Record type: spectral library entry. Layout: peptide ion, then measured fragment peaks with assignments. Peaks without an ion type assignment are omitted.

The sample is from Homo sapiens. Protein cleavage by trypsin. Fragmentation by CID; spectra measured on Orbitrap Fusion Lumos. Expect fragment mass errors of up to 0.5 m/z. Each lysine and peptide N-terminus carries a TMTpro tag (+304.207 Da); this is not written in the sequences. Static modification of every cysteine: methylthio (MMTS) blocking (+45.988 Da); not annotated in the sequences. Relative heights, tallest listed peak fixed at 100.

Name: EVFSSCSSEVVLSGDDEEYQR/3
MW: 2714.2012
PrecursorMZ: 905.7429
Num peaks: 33
466.3 26 y3
467.3 7 y3+i
595.3 14 y4
596.3 6 y4+i
680.4 5 b3
703.4 52 b10(2+)
724.3 8 y5
753.1 100 b11(2+)
809.6 88 b12(2+)
839.4 11 y6
853.2 95 b13(2+)
872.6 7 b14-18(2+)
954.3 18 y7
1011.4 69 y8
1012.4 43 y8+i
1081.5 9 y9-17
1090.5 5 b7
1098.5 41 y9
1099.5 36 y9+i
1125.7 11 b18(2+)
1207.3 9 b19(2+)
1211.5 25 y10
1212.5 8 y10+i
1271.3 16 b20(2+)
1306.6 13 b9
1307.5 9 b9+i
1310.7 9 y11
1311.6 6 y11+i
1405.7 10 b10
1406.6 9 b10+i
1504.8 20 b11
1505.6 11 b11+i
1617.8 18 b12
Probability: 99%

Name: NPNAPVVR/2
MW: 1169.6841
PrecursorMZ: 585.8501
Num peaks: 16
175.2 8 y1
391.3 10 a1
419.3 71 b1
420.4 6 b1+i
453.2 11 y4-17
470.4 12 y4
541.4 9 y5
577.1 97 precursor-18(2+)
630.4 7 b3
701.4 40 b4
702.4 6 b4+i
752.4 100 y7
753.4 17 y7+i
897.5 11 b6
996.6 30 b7
997.6 6 b7+i
Probability: 95%